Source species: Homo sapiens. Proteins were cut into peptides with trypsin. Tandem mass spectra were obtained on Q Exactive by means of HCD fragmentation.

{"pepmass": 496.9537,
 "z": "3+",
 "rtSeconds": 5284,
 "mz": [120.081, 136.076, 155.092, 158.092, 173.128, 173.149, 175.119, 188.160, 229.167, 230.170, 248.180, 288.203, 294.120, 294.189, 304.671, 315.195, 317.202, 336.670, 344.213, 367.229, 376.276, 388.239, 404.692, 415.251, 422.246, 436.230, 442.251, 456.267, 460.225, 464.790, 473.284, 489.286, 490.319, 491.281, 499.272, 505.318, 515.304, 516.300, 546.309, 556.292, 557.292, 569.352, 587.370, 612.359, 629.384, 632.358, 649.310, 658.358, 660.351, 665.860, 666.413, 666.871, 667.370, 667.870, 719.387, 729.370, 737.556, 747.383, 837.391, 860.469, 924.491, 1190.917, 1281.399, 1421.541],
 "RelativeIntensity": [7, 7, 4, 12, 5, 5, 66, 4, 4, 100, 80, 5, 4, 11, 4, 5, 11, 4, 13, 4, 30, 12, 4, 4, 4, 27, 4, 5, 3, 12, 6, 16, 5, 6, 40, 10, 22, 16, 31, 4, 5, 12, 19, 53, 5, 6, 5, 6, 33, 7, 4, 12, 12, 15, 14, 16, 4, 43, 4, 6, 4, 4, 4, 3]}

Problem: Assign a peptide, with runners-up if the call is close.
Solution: [+229.1629]-SATGNSILGQRR
Probability: 99%
Also possible: nothing close

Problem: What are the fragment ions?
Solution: intact tag 230.170, y1 175.119, y5-NH3 612.359, b6 747.383, y4-NH3 499.272, b5 660.351, b4 546.309, b6-H2O 729.370, b3 489.286, y4 516.300, a6 719.387, y1-NH3 158.092, b2 388.239, b1 317.202, precursor-NH3(3+) 491.281, a5 632.358, b7 860.469, y5 629.384, y5(2+) 315.195, y3-NH3 442.251, y7(2+) 415.251

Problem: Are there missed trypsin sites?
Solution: 1, namely after R11.

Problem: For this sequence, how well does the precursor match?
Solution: The m/z calculates to 496.9530, so the error is +1.4 ppm.

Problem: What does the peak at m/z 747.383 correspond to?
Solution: m/z 747.383 is labelled b6, which refers to the first 6 residues (SATGNS), charge 1+.